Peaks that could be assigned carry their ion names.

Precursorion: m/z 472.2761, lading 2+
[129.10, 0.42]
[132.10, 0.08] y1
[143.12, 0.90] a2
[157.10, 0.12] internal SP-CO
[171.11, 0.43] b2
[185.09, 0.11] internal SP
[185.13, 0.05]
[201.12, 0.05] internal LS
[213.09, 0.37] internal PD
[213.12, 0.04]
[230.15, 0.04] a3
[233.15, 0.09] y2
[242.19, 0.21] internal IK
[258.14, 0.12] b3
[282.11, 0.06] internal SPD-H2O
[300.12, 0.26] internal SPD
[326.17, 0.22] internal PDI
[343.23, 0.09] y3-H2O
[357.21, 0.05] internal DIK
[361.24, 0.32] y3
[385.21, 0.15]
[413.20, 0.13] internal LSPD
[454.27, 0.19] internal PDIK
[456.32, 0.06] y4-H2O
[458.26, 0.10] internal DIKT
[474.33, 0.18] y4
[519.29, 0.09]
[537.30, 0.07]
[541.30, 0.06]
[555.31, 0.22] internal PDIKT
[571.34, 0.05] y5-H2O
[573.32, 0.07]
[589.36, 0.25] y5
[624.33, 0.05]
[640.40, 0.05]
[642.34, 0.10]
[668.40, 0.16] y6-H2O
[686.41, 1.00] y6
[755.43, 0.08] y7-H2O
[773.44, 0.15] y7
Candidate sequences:
1. GLSPDIKTL (near certain, 99%)
Monoisotopic mass: 942.5386 Da
Precursor mass error: -1.0 ppm
Share of listed intensity explained: 84%
Bonds covered: 7 of 8
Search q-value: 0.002
Protein: Serine/threonine-protein phosphatase 6 catalytic subunit (PPP6C, O00743)
Position in protein: 165-173
Measured neutral mass: 942.538 Da
Stretches of unproven order: G1-L2

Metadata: This sample is of Homo sapiens origin. The sample: run type: fraction series; strain: SK-N-MC expressing HLA-A*02:01; material: cells; health: Ewing sarcoma; treatment: untreated; extract: HLA class I peptides (bb7.2 immunoprecipitation); fraction: 8. Which protease was used? None; the peptides were measured undigested. Data acquired on Orbitrap Fusion.